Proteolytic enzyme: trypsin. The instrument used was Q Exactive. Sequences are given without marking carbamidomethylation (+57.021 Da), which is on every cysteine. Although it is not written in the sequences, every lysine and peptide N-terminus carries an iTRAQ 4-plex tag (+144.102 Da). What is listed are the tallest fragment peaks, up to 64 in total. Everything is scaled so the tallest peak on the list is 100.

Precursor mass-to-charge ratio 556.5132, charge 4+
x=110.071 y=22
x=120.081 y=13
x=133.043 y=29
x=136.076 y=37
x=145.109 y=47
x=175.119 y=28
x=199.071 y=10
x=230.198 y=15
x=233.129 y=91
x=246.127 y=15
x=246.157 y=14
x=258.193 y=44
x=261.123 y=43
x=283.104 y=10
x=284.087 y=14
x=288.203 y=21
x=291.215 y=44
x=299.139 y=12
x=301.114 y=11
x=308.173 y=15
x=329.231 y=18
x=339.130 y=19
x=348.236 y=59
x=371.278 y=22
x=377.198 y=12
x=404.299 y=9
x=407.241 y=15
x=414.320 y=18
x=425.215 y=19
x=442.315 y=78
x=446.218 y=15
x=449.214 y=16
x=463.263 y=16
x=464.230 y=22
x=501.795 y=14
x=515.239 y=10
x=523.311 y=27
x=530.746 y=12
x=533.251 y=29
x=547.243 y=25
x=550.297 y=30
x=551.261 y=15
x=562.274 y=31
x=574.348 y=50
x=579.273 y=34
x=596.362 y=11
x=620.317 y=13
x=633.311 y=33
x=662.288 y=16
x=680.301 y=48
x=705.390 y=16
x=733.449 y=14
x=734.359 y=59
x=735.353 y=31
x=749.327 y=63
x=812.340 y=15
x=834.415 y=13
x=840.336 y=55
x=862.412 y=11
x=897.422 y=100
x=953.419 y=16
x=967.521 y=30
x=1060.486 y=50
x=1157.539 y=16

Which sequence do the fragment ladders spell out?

The neutral mass calculated from the precursor m/z 556.5132 and charge 4+ is 2222.024 Da.

y series (read from the C-terminus; start 19.018, water plus a proton):
y1 175.119: +156.101 = R
y3 425.215: +250.096 = a mass that would fit S + Y
y4 562.274: +137.059 = H
y5 633.311: +71.037 = A
y6 734.359: +101.048 = T
y7 897.422: +163.063 = Y
y8 1060.486: +163.064 = Y
y9 1157.539: +97.053 = P
Gap between the last y ion and the whole peptide (MH+): 1065.49 = residues left unassigned

b series (read from the N-terminus; start 1.007, a proton):
b1 246.157: +245.150 = T with the terminal +144.10
b2 377.198: +131.041 = M
b3 464.230: +87.032 = S
b4 551.261: +87.031 = S
b5 680.301: +129.040 = E
b6 840.336: +160.035 = C(+57.02)
b7 953.419: +113.083 = L/I

Given the precursor mass, the b ion at 953.419 and the y ion at 1157.539 break bonds that are 113.08 apart: L/I

Result: TMSSECLLPYYTAH(250.096 Da)R, incomplete where a mass is shown. Mass does not tell L from I, so L stands for either.

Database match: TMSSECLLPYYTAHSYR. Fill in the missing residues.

250.096: SY, 250.095 by calculation
The whole peptide comes to 2222.026 Da, against 2222.024 measured.

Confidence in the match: almost certain
Peaks accounted for: imm(H) at 110.071; imm(C(cam)) at 133.043; imm(Y) at 136.076; intact tag at 145.109; y(1) at 175.119; b(1) at 246.157; b(2) at 377.198; y(3) at 425.215; b(3)-H2O at 446.218; y(7)++ at 449.214; b(3) at 464.230; y(8)++ at 530.746; b(4)-H2O at 533.251; b(4) at 551.261; y(4) at 562.274; y(9)++ at 579.273; y(5) at 633.311; b(5)-H2O at 662.288; b(5) at 680.301; y(6) at 734.359; a(6) at 812.340; b(6) at 840.336; y(7) at 897.422; b(7) at 953.419; y(8) at 1060.486; y(9) at 1157.539